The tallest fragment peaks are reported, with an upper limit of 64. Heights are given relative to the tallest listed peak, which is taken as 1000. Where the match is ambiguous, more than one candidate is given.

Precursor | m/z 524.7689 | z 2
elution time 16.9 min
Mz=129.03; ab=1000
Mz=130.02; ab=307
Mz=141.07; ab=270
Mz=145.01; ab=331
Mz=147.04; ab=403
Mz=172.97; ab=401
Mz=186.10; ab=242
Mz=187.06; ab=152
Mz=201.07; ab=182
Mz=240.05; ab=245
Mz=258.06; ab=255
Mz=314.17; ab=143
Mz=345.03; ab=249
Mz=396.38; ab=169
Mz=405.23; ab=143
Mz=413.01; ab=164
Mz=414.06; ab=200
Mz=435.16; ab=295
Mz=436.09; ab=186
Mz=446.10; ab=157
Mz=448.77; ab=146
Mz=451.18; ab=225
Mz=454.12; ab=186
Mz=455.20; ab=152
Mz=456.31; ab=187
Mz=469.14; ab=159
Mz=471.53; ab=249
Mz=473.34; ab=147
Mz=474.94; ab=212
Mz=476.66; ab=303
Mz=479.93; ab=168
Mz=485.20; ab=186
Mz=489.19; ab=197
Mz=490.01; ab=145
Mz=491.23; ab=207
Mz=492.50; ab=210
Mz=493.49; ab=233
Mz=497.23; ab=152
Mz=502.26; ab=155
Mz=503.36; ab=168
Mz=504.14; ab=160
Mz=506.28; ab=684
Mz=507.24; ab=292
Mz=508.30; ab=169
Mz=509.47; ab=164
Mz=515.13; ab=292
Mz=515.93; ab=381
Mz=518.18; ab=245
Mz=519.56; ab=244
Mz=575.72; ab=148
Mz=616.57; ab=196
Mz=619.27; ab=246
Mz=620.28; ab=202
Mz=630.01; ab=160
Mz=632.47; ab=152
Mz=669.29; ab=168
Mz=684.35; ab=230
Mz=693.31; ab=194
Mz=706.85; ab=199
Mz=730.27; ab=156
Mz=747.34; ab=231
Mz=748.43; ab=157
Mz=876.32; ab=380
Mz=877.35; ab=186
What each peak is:
129.03  y_1-H2O
506.28  y_6
147.04  y_1
172.97  b_2
515.93  precursor-H2O(2+)
876.32  y_9
145.01  a_2
435.16  y_5
507.24  y_6+i
619.27  y_7
186.10  y_2-H2O
747.34  y_8
489.19  y_6-NH3
877.35  y_9+i
413.01  b_4-NH3
730.27  y_8-NH3
Candidates:
1. TAEQIASSGGK (firm)
Modifications: none | Calculated monoisotopic mass: 1047.5197 Da | Mass error: +3.4 ppm | Intensity explained: 37% | Backbone bonds with an ion: 6 of 10 | Organism: Exaiptasia diaphana | Order taken from the database: T1-A2, S7-G10

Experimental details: Species of origin: Exaiptasia diaphana. Sample conditions: material: host tissue fraction (symbionts removed). Protein digestion was performed with trypsin. Acquired on Orbitrap Fusion Lumos with HCD. Fragments were measured at unit resolution, so match them within 0.5 m/z.